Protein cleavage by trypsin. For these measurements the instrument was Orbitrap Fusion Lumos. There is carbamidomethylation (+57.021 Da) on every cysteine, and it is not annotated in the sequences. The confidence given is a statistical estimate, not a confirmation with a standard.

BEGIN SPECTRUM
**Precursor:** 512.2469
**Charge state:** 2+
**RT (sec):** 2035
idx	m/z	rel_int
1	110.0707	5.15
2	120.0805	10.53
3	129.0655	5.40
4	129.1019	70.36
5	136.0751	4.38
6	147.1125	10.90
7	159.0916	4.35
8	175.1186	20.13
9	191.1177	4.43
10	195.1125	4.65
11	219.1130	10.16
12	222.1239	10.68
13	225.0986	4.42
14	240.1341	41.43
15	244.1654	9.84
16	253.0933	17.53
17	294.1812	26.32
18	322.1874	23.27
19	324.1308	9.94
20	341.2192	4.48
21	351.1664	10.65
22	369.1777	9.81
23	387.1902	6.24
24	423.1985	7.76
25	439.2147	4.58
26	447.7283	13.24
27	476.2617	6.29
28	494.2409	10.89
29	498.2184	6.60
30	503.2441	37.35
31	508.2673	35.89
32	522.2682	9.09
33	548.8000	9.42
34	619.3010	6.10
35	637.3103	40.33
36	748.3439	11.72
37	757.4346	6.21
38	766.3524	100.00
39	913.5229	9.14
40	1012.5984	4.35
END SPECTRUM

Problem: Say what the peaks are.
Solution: 175.1186: y1 | 322.1874: y2 | 508.2673: y3 | 637.3103: y4 | 766.3524: y5 | 447.7283: y6(2+) | 387.1902: b3 | 619.3010: y4-18 | 748.3439: y5-18 | 439.2147: y6-17(2+) | 240.1341: b2-18 | 369.1777: b3-18 | 498.2184: b4-18 | 503.2441: p-18(2+) | 120.0805: imm F | 159.0916: imm W

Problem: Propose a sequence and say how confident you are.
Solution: EKEEWFR (prob. 0.99)